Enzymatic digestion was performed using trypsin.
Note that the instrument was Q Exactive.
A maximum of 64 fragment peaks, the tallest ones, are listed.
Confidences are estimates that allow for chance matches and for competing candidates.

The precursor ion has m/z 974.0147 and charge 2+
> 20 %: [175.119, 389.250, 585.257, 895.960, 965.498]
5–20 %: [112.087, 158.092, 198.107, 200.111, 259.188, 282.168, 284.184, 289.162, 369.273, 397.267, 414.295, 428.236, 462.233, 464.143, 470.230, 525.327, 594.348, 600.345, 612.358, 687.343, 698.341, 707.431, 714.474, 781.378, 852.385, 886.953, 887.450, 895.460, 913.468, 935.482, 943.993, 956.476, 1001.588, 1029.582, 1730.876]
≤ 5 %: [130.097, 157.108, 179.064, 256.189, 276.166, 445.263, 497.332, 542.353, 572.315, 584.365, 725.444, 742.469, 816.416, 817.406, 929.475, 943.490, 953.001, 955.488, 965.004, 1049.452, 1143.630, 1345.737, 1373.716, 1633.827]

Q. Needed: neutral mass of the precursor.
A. 1946.015 Da, i.e. (m/z − 1.00728) × 2.

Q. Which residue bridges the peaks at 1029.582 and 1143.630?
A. The gap equals 114.048 and corresponds to asparagine (N), which has a residue mass of 114.043.

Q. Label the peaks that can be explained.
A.
y1 +R: 175.12
y3 +NR: 445.26
b2 +[iTRAQ4plex]-RL: 414.30
b3 +Q: 542.35
b5 +SI: 742.47
b8 +GTE: 1029.58
b9 +N: 1143.63
b9 2+: 572.32
b11 +TE: 1373.72
b14 2+ +ENR: 886.95
y1-H2O: 157.11
y1-NH3: 158.09
y3-NH3: 428.24
b2-NH3: 397.27
b3-NH3: 525.33
b4-NH3: 612.36
b5-NH3: 725.44
a5: 714.47
a8: 1001.59
parent-H2O 2+: 965.00
parent-NH3 2+: 965.50
imm(R-NH3): 112.09
b14 2+ isotope: 887.45

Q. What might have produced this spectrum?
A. [iTRAQ4plex]-RLQSIGTENTEENRR
Confidence: fairly confident